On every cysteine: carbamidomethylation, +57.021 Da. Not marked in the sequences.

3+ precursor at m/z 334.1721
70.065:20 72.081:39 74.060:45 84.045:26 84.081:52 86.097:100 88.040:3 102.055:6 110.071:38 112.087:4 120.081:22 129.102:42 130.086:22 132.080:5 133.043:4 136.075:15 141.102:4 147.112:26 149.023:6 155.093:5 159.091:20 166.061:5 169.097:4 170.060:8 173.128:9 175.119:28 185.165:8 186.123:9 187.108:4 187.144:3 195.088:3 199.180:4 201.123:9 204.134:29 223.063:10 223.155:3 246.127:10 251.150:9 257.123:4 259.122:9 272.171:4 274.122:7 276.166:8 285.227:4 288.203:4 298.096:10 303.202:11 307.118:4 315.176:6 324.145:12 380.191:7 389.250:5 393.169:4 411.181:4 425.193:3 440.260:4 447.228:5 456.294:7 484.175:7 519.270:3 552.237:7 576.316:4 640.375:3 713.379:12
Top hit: TWHCIVGK (99%)
PTMs: only the fixed ones | Molecular formula: C45H69N13O11S | Error: -1.5 ppm | Matched intensity: 63% | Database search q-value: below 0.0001 | Measured neutral mass: 999.494 Da
Fragment assignments: Imm-L/I = 86.097; Imm-K-NH3 = 84.081; y(1)++ = 74.060; y(1)-H2O+ = 129.102; Imm-V = 72.081; Imm-H = 110.071; y(2)+ = 204.134; y(1)+ = 147.112; y(1)-NH3+ = 130.086; Imm-W = 159.091; int(WH) = 324.145; y(6)+ = 713.379; y(3)+ = 303.202; int(HC) = 298.096; int(CI-CO) = 246.127; y(2)-H2O+ = 186.123; int(WHC) = 484.175; int(CI) = 274.122; y(5)+ = 576.316; Imm-C(cam) = 133.043; int(HCI) = 411.181; y(2)-NH3+ = 187.108; b(3)+ = 425.193

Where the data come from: The sample was obtained from Schistosoma mansoni. Experimental condition: material: male posterior third (back end); time: adult, 45 days after mouse infection; sex: male. enzyme=trypsin.